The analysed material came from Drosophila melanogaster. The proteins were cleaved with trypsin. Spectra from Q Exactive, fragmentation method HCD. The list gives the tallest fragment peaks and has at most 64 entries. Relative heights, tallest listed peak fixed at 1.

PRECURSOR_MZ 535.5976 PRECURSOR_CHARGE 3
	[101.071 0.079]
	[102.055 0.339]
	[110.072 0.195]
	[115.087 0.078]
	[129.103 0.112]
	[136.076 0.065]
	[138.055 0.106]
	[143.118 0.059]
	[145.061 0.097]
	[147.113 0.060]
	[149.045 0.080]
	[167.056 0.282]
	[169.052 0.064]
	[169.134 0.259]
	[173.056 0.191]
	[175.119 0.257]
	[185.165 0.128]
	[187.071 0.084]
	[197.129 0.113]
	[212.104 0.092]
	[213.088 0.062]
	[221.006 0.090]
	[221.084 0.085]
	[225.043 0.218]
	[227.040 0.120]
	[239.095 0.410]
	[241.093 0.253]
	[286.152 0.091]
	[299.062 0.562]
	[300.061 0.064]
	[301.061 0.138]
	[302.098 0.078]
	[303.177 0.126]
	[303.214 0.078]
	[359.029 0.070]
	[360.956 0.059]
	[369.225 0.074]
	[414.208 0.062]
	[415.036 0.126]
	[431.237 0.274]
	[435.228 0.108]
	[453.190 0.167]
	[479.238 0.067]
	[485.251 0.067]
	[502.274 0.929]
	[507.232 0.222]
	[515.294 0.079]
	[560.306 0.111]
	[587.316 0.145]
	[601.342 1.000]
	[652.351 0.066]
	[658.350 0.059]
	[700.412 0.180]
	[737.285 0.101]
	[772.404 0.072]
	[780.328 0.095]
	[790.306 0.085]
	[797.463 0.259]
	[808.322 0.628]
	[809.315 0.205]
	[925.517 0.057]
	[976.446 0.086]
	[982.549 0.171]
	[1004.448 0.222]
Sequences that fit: {"DGEPSHGGAPVVAQQR": "99%"}
Modifications: none; Formula: C66H105N23O24; Bonds covered: 13 of 15; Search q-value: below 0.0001; Neutral mass: 1603.771 Da
Peaks accounted for:
ion	m/z
y1	175.119
y2	303.177
y3	431.237
y4	502.274
y5	601.342
y6	700.412
y7	797.463
y9	925.517
y10	982.549
y11²⁺	560.306
y13²⁺	652.351
b2	173.056
b3	302.098
b8	737.285
b9	808.322
b10²⁺	453.190
b11	1004.448
y2-NH3	286.152
y3-NH3	414.208
y4-NH3	485.251
b9-H2O	790.306
a2	145.061
a9	780.328
a11	976.446
internal PV-CO	169.134
internal GE	187.071
internal PV	197.129
internal PSHGGA	507.232
Q immonium	101.071
E immonium	102.055
H immonium	110.072